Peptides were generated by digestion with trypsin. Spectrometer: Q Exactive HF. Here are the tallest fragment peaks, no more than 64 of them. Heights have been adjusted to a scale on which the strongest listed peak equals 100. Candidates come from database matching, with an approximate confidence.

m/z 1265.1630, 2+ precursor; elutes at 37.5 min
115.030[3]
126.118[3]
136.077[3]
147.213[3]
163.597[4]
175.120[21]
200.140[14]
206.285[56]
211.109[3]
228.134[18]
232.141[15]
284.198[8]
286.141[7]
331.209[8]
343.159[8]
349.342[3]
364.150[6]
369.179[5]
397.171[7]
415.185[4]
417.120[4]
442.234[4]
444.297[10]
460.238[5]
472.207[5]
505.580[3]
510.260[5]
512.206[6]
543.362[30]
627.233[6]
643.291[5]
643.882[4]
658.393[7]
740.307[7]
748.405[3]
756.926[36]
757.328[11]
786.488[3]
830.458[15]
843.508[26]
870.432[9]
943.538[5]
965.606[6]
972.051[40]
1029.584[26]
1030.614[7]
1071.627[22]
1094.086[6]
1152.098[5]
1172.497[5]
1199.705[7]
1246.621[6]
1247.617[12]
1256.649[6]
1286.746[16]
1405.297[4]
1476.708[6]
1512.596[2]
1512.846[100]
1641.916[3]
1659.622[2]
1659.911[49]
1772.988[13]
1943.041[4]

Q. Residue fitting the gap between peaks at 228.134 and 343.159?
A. Gap of 115.025 observed, consistent with residue mass 115.027 for aspartate (D).

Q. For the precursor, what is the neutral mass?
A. 2528.311 Da, obtained as 2 × (m/z − 1.00728).

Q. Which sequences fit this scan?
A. {"NLDEDGLIFPESKVEGKDVLVGR": 0.99}

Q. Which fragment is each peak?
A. 175.120: y1, 200.140: a2, 211.109: b2-NH3, 228.134: b2, 232.141: y2, 284.198: int(GLI), 286.141: int(DGL), 331.209: y3, 343.159: b3, 415.185: int(EDGL), 442.234: int(PESK), 444.297: y4, 472.207: b4, 543.362: y5, 627.233: b6-NH3, 643.882: y12^2, 658.393: y6, 740.307: b7-NH3, 748.405: y14-NH3^2, 756.926: y14^2, 757.328: b7, 786.488: y7, 830.458: y15^2, 843.508: y8, 870.432: b8, 943.538: y17^2, 972.051: y18^2, 1029.584: y19^2, 1071.627: y10, 1094.086: y20^2, 1199.705: y11, 1256.649: precursor-NH3^2, 1286.746: y12, 1512.846: y14, 1641.916: y15-H2O, 1659.911: y15, 1772.988: y16

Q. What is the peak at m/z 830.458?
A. You are looking at y15^2 at m/z 830.458, which corresponds to the last 15 residues (FPESKVEGKDVLVGR), charge 2+.